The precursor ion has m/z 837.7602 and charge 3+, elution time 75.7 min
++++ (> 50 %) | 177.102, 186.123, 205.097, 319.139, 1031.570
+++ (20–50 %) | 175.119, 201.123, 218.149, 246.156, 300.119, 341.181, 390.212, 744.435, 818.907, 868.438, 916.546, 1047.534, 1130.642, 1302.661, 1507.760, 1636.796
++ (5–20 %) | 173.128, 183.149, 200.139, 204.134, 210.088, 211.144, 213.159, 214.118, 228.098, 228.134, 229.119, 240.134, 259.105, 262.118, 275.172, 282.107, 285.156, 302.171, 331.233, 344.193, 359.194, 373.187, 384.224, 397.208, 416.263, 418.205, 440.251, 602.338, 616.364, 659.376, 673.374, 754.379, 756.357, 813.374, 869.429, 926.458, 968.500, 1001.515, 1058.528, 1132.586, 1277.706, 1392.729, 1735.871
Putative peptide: GFNVGTSLVEDDFVDTAKE[Carbamidomethyl]VLAK
Confidence in the match: moderate, 70%
Runners-up: none close
Observed mass: 2510.259 Da
Interpreted peaks: 177.102 a2 | 319.139 b3 | 205.097 b2 | 186.123 internal NV-CO | 1031.570 y9 | 1636.796 y14 | 201.123 y2-NH3 | 1130.642 y10 | 818.907 y14++ | 1507.760 y13 | 868.438 y15++ | 218.149 y2 | 1047.534 y19++ | 916.546 y8 | 390.212 a4 | 262.118 internal FN | 331.233 y3 | 214.118 internal NV | 1277.706 y11 | 616.364 y5 | 229.119 internal VE | 968.500 y17++ | 754.379 y13++ | 200.139 y2-H2O | 1392.729 y12 | 302.171 internal TSL | 359.194 internal GTSL | 213.159 internal LV | 1735.871 y15 | 418.205 b4

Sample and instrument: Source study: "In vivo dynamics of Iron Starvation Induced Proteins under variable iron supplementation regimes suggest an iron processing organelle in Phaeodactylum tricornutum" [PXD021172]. The sample was sourced from Phaeodactylum tricornutum. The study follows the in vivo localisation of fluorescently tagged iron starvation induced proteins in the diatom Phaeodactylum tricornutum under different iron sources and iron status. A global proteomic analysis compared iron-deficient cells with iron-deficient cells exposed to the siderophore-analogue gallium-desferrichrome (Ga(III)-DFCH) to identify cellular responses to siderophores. The sample: material: cells. Proteolysis: trypsin. Data acquired on Q Exactive Plus.